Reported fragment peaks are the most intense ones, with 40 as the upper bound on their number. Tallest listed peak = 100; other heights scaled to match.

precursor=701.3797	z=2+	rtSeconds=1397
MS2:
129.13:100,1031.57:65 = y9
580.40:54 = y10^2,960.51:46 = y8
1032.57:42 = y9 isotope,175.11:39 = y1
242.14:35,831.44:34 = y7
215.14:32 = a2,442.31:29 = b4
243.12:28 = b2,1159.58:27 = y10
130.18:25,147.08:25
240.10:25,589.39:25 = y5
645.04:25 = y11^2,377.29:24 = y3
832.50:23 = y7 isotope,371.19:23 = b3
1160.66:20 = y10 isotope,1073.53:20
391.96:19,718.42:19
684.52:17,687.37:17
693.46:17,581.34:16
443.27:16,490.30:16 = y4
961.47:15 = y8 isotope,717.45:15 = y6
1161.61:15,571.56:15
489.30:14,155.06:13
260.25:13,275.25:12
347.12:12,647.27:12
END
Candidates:
  LEKAENQVLAMR (prob. 0.99)
Error: +0.2 ppm
Explained intensity: 56%
Cleavages seen: 10 of 11
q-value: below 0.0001
Order not shown by the fragments: A10-M11

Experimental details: The material is from Homo sapiens. The sample: strain: HEK; material: cell lysate; extract: GFP-Trap immunoprecipitation, on-bead trypsin/LysC digest; time: 2 days after transfection. The protease used was trypsin. Instrument and fragmentation method: Orbitrap Fusion, HCD. Fragment tolerance: 0.5 m/z.